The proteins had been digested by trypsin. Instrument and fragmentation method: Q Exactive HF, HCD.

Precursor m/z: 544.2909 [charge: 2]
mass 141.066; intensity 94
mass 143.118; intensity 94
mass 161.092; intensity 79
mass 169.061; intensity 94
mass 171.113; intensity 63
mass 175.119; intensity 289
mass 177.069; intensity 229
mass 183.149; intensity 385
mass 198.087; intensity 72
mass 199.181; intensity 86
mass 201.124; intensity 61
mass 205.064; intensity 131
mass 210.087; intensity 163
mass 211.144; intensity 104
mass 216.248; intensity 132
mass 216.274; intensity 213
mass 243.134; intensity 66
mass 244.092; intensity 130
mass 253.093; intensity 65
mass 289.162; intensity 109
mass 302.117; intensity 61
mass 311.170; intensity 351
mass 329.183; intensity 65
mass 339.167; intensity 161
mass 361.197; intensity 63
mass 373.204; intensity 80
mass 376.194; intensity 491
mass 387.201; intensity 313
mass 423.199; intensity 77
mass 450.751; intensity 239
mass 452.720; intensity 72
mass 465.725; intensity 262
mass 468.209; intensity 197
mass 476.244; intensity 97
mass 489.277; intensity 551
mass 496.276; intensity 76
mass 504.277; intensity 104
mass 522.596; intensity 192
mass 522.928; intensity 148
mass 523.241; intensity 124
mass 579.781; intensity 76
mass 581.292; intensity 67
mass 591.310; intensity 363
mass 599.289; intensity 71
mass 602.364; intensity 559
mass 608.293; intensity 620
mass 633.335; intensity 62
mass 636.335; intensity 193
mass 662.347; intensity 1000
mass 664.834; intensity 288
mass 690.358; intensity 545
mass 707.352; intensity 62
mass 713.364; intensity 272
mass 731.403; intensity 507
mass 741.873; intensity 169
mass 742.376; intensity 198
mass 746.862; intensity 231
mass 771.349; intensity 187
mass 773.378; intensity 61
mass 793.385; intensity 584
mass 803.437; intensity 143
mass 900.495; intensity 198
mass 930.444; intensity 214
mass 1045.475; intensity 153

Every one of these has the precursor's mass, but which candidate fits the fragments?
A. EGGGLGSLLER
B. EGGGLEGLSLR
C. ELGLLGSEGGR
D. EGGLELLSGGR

EGGLELLSGGR (D). b and y ions with a match: 2 for A, 2 for B, 3 for C and 7 for D.

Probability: 0.99
Peak identities: 169.061 -> b2-18 | 175.119 -> y1 | 244.092 -> b3 | 289.162 -> y3 | 339.167 -> b4-18 | 376.194 -> y4 | 468.209 -> b5-18 | 489.277 -> y5 | 581.292 -> b6-18 | 602.364 -> y6 | 731.403 -> y7
Probable co-eluting peptide: M[+15.9949]GPLGLDHMASSIER, charge 3, m/z 543.93; its peaks: 205.064 -> b2 | 302.117 -> b3 | 504.277 -> y4 | 591.310 -> y5 | 662.347 -> y6 | 793.385 -> y7 | 930.444 -> y8 | 1045.475 -> y9